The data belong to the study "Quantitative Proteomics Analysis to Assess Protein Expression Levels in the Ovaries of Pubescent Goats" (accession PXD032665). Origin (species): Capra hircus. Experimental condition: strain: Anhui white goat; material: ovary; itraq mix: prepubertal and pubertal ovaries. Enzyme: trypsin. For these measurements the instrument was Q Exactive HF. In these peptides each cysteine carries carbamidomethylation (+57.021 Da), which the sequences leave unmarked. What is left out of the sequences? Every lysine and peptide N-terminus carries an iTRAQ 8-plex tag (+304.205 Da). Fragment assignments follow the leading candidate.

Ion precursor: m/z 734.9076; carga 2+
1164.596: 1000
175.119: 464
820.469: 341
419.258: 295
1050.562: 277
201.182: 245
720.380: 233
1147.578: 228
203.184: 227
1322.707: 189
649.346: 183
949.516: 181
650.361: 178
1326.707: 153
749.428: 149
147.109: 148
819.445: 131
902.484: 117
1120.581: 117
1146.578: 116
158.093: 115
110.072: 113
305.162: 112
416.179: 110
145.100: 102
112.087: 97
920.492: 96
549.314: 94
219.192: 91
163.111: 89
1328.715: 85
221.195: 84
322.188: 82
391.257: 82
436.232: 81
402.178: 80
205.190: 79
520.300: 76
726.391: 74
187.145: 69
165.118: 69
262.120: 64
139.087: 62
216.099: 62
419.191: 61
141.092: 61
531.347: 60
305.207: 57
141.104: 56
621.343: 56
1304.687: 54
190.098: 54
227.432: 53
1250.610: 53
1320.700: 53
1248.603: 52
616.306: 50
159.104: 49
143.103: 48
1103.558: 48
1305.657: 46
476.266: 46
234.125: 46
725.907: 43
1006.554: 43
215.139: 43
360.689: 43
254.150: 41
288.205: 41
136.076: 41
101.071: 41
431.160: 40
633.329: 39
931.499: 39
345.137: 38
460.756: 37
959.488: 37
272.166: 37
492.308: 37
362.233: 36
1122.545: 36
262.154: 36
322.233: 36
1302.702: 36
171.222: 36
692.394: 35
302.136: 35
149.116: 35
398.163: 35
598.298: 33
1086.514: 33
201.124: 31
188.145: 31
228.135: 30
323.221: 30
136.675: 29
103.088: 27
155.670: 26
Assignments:
  175.119 y1 +R
  322.188 y2 +F
  436.232 y3 +N
  549.314 y4 +L
  650.361 y5 +T
  749.428 y6 +V
  820.469 y7 +A
  949.516 y8 +E
  1050.562 y9 +T
  419.258 b1 +N
  520.300 b2 +T
  649.346 b3 +E
  720.380 b4 +A
  819.445 b5 +V
  920.492 b6 +T
  158.093 y1-NH3
  305.162 y2-NH3
  633.329 y5-NH3
  931.499 y8-H2O
  902.484 b6-H2O
  391.257 a1
  492.308 a2
  621.343 a3
  725.907 precursor-H2O^2
  726.391 precursor-NH3^2
  302.136 int. TEA
  112.087 R-NH3 immonium
Match: NTEAVTLNFR (high, 99%)
Modifications: only the fixed ones; Formula: C57[13C]7H105N18[15N]O20; Calculated mass: 1467.7988 Da; Backbone bonds with an ion: 9 of 9; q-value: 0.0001; Species: Capra hircus; Measured neutral mass: 1467.801 Da; Residues the ladder does not order: none